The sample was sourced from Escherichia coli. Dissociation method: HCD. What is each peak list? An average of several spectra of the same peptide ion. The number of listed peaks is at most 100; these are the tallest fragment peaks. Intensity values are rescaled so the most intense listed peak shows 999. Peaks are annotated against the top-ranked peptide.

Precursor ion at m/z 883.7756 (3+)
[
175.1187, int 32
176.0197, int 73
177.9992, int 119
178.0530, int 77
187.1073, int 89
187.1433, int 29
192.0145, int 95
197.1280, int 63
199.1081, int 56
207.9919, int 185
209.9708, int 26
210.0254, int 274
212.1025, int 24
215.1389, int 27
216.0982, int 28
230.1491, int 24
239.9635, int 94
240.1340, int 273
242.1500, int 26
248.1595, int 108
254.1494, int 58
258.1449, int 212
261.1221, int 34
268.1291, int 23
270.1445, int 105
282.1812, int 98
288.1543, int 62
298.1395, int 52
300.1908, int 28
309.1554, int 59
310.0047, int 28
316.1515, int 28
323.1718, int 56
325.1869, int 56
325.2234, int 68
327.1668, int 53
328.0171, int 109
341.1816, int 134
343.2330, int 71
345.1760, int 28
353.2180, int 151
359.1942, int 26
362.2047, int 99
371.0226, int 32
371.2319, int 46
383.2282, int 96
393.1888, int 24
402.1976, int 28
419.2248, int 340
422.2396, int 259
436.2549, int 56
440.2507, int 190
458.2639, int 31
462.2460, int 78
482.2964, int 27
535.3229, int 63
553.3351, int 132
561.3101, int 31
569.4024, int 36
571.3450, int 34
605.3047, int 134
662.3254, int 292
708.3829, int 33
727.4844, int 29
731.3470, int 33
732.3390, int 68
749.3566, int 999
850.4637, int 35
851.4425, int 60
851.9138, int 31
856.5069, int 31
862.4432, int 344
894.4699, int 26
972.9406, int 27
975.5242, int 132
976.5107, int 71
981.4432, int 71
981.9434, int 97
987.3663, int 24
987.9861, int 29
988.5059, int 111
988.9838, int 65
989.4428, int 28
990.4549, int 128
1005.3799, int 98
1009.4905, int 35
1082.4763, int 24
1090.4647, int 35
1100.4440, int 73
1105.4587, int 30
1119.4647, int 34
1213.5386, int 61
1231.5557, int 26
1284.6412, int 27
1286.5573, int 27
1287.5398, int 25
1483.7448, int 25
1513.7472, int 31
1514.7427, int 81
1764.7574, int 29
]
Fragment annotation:
mz,ion
187.1073,int(VS)
216.0982,int(NT)
230.1491,y2-H2O
240.1340,int(ISG-H2O)
248.1595,y2
254.1494,b3-H2O
258.1449,int(ISG)
270.1445,int(TVS-H2O)
282.1812,int(VSL-H2O)
288.1543,int(TVS)
300.1908,int(VSL)
343.2330,a4
345.1760,y3-NH3
353.2180,b4-H2O
359.1942,int(ATVS)
362.2047,y3
371.2319,b4
402.1976,y4-NH3
419.2248,y4
440.2507,b5-H2O
458.2639,b5
553.3351,b6-H2O
571.3450,b6
605.3047,y5
662.3254,y6
731.3470,y7-H2O
732.3390,y7-NH3
749.3566,y7
862.4432,y8
975.5242,y9
1514.7427,b16
Assignment: VATVSLPRSCAAAGTEC[Carbamidomethyl]LISGWGNTK [0.99]
Chemical formula: C112H185N33O37S2
Calculated monoisotopic mass: 2648.3051 Da
Residues whose order the peaks leave open: V1-V4, P7-E16, T25-K26